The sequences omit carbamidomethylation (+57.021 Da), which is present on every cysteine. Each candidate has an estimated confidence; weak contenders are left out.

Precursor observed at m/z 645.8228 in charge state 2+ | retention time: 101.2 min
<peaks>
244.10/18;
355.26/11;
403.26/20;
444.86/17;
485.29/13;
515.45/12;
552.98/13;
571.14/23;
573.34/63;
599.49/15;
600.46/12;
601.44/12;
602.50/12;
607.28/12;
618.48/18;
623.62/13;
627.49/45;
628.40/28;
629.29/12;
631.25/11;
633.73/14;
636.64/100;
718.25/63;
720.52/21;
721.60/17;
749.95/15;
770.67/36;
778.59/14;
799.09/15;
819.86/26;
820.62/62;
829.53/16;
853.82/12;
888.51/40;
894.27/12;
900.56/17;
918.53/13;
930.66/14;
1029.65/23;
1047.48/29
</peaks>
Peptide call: [-17.0265]-QGFSPAFTVEPK 0.99
Elemental formula: C61H87N13O18
Mass error: +1.4 ppm
Cleavages seen: 5 of 11
Protein match: Uncharacterized protein SAV1352 (SAV1352, Q99UC6)
Location: 40-51
Order not shown by the fragments: Q1-S4, P5-A6, T8-V9, P11-K12
Explained peaks:
<peaks>
244.10/18 "y2";
355.26/11 "y3-H2O";
403.26/20 "b4";
444.86/17 "y8²⁺";
485.29/13 "?";
515.45/12 "?";
552.98/13 "?";
571.14/23 "b6";
573.34/63 "y5";
599.49/15 "?";
600.46/12 "?";
601.44/12 "?";
602.50/12 "?";
607.28/12 "?";
618.48/18 "?";
623.62/13 "?";
627.49/45 "?";
628.40/28 "?";
629.29/12 "?";
631.25/11 "?";
633.73/14 "?";
636.64/100 "parent-H2O²⁺";
718.25/63 "b7";
720.52/21 "y6";
721.60/17 "?";
749.95/15 "?";
770.67/36 "?";
778.59/14 "?";
799.09/15 "?";
819.86/26 "?";
820.62/62 "?";
829.53/16 "?";
853.82/12 "?";
888.51/40 "y8";
894.27/12 "?";
900.56/17 "b9-H2O";
918.53/13 "b9";
930.66/14 "?";
1029.65/23 "?";
1047.48/29 "b10"
</peaks>

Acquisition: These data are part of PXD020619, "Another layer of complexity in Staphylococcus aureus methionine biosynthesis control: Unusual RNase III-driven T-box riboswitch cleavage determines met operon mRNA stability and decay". The sample material stems from Staphylococcus aureus subsp. aureus str. Newman. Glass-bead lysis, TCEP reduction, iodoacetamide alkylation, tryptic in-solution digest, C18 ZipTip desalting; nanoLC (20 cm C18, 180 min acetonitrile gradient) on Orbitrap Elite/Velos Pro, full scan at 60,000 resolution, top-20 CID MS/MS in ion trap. Experimental condition: strain: Newman; material: cells; medium: chemically defined medium without methionine; treatment: methionine addition after methionine deprivation; dose: 10 mM methionine; time: 240 min after methionine addition; method: Orbitrap Elite, label-free. Enzyme used for proteolysis: trypsin. Fragmentation = CID. Fragments were measured at unit resolution, so match them within 0.5 m/z.